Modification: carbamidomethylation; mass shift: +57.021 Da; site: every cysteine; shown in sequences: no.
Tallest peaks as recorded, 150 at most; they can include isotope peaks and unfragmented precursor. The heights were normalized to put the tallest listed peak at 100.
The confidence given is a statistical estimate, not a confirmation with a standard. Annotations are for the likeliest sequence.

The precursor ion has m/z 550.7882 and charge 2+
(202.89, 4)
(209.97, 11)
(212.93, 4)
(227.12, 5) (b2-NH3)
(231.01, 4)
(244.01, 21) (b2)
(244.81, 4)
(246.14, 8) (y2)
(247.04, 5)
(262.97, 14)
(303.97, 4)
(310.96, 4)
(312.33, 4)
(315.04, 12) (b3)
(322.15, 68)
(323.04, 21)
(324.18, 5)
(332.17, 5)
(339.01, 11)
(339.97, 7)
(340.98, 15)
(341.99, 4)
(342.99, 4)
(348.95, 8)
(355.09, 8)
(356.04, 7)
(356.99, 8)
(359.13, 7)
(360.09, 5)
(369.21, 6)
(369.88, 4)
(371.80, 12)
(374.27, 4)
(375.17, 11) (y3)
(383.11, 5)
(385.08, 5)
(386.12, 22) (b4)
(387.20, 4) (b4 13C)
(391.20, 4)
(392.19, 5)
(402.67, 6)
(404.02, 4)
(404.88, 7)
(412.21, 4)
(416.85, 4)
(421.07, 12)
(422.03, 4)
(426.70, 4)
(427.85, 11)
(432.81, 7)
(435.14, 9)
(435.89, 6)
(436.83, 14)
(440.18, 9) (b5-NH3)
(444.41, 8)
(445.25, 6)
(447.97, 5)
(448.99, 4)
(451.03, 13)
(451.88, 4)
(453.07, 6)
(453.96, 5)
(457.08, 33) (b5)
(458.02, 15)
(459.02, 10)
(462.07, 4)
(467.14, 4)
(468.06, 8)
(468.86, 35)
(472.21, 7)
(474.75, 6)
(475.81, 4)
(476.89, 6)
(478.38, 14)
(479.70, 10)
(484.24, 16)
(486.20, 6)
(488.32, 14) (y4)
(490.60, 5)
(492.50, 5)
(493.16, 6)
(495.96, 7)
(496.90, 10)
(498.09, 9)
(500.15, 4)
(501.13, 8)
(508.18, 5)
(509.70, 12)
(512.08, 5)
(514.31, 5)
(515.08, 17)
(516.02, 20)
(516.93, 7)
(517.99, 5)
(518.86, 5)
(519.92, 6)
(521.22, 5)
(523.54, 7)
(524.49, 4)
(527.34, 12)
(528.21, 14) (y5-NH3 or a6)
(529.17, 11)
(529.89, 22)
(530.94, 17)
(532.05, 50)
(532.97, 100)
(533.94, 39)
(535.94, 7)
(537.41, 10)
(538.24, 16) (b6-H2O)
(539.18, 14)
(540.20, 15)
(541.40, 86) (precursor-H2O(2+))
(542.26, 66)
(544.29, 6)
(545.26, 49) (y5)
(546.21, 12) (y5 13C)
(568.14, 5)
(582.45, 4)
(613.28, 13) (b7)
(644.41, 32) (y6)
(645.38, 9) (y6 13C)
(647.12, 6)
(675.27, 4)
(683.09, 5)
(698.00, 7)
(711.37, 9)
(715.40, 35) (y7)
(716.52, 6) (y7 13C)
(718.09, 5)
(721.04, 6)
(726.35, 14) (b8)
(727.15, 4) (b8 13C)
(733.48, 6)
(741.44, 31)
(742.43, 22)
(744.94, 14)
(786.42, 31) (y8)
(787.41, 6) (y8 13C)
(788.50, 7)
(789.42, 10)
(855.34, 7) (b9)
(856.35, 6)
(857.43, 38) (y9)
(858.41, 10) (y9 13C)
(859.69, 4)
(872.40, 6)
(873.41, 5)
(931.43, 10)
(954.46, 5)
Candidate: DQAAAVGLEAR, high, 99%
PTMs: none
Formula: C45H77N15O17
Error: -0.3 ppm
Intensity explained: 29%
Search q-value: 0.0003
Neutral mass: 1099.562 Da
Order taken from the database: D1-Q2, A10-R11

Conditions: Proteolysis: trypsin. Fragmentation was carried out by CID. Low-resolution MS/MS; allow 0.5 m/z on fragment masses.